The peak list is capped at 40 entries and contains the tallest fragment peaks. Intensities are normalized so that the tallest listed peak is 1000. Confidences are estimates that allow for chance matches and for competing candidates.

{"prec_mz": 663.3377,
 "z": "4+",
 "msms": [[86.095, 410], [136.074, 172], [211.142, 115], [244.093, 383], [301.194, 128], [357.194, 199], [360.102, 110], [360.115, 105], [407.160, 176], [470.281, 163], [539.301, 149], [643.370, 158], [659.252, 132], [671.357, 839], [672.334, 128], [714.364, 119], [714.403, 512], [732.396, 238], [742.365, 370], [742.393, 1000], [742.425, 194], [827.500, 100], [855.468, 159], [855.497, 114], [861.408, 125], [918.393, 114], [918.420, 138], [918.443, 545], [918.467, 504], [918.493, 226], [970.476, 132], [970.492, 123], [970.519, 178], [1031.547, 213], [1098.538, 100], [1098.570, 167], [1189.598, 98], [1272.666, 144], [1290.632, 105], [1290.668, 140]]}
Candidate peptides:
1. RAEISNAIDQYVTGTIGEDEDLIK | 90%
PTMs: none
Chemical formula: C113H184N30O43
Monoisotopic mass: 2649.3134 Da
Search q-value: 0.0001
From protein: Bifunctional purine biosynthesis protein ATIC (ATIC, P31939)
Position in protein: 484-507
Organism: Homo sapiens
Precursor neutral mass: 2649.322 Da
Stretches of unproven order: R1-E3, S5-N6, Y11-V12, G14-I16, E18-K24
Peak identities:
742.393,b(7)+
671.357,b(6)+
918.443,y(8)+
86.095,imm(L/I)
244.093,internal-DQ
357.194,b(3)+
407.160,internal-DQY
136.074,imm(Y)
470.281,b(4)+
855.468,b(8)+
539.301,b(5)-H2O+
672.334,b(12)-NH3++
861.408,y(7)+
970.492,b(9)+
714.364,y(6)-H2O+
360.102,internal-DED
1290.632,y(12)+
1098.538,b(10)+
1189.598,y(11)+

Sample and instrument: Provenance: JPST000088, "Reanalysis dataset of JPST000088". The sample material stems from Homo sapiens. The digestion used trypsin. Instrument = TripleTOF 5600.